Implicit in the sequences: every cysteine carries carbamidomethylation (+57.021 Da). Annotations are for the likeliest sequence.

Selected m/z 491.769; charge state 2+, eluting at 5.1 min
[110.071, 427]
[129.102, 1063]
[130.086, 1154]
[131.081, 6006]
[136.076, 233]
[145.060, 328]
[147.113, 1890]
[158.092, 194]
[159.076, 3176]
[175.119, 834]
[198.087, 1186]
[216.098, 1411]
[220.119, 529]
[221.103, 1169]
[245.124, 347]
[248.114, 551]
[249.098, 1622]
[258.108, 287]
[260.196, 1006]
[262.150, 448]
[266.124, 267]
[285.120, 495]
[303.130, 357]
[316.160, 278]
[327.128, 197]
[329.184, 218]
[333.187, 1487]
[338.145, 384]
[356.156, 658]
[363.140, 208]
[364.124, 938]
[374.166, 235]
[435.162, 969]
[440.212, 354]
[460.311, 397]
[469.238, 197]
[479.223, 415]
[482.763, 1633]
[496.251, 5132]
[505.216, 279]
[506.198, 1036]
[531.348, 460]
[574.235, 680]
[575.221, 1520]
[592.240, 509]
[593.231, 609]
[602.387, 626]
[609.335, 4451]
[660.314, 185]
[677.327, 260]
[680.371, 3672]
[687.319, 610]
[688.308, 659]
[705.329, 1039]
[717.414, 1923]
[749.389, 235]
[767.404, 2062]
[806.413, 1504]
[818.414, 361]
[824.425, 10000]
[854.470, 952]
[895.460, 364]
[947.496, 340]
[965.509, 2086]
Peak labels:
- 147.113: y1
- 260.196: y2
- 460.311: y4
- 531.348: y5
- 602.387: y6
- 717.414: y7
- 854.470: y8
- 266.124: b2
- 129.102: y1-H2O
- 130.086: y1-NH3
- 248.114: b2-H2O
- 249.098: b2-NH3
- 363.140: b3-H2O
- 364.124: b3-NH3
- 435.162: b4-NH3
- 505.216: b5-H2O
- 506.198: b5-NH3
- 592.240: b6-H2O
- 593.231: b6-NH3
- 705.329: b7-H2O
- 818.414: b8-H2O
- 482.763: p-H2O++
- 258.108: int. DAA
- 110.071: Imm-H
Likeliest peptide: QHDAASLLK
Chance of being right: 0.99
Modified residues: none | Molecular formula: C42H71N13O14 | Theoretical neutral mass: 981.5243 Da | Backbone bonds with an ion: 7 of 8 | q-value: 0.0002 | Residues whose order the peaks leave open: S6-L7

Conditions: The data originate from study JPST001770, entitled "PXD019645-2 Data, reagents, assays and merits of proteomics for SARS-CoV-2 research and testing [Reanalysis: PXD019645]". The digestion used trypsin. Instrument = Orbitrap Fusion Lumos.